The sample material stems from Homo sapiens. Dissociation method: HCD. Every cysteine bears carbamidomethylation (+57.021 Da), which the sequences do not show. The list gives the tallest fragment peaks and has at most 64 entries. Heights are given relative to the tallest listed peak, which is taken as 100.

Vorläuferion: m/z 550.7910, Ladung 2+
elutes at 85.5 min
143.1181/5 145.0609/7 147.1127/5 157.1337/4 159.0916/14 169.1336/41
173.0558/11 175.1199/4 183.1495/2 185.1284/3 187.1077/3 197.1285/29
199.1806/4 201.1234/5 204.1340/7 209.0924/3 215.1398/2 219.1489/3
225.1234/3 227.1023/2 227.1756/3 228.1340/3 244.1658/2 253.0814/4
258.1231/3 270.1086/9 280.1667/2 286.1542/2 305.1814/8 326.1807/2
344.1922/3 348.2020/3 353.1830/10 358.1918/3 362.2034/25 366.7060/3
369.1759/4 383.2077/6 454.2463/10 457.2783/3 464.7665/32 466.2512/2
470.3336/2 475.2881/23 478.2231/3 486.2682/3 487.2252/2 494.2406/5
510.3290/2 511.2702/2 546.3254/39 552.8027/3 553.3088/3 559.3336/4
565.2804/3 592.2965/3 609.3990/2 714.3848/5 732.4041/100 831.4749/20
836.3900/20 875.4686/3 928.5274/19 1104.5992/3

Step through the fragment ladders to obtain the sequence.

The precursor at m/z 550.7910, charge 2+, has a neutral mass of 1099.567 Da.

Reading the y ions from the C-terminus, with water plus a proton (19.018) as the start:
y1 147.1127: +128.0949 = K
y2 204.1340: +57.0213 = G
y3 305.1814: +101.0474 = T
y4 362.2034: +57.0220 = G
y5 475.2881: +113.0847 = L/I
y6 546.3254: +71.0373 = A
y7 732.4041: +186.0787 = W
y8 831.4749: +99.0708 = V
y9 928.5274: +97.0525 = P
Intact peptide (MH+) less the final y ion: 172.05 = tentatively D + G, order unknown

Start at 1.007 (a proton) and follow the b series from the N-terminus:
b ion 173.0558: +172.0485 = tentatively D + G, order unknown
b ion 270.1086: +97.0528 = P
b ion 369.1759: +99.0673 = V

These singly charged ions give only part of the sequence: [gap 172.0485]PVWALGTGK. L is written for L/I.

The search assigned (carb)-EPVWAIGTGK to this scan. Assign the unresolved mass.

- (carb)-E: calculated 172.048, observed 172.0485
Total: 1099.566 Da calculated, 1099.567 Da from the precursor.

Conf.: 0.99
Fragment annotation:
a1: 145.0609
y1: 147.1127
int AI-CO: 157.1337
Imm-W: 159.0916
int PV-CO: 169.1336
b1: 173.0558
int AI: 185.1284
y2-NH3: 187.1077
int PV: 197.1285
y2: 204.1340
int WA: 258.1231
b2: 270.1086
int VW: 286.1542
y3: 305.1814
y4-H2O: 344.1922
y7-NH3++: 358.1918
y4: 362.2034
y7++: 366.7060
b3: 369.1759
int PVW: 383.2077
int PVWA: 454.2463
y5-H2O: 457.2783
y9++: 464.7665
y5: 475.2881
y6: 546.3254
y7: 732.4041
y8: 831.4749
y9: 928.5274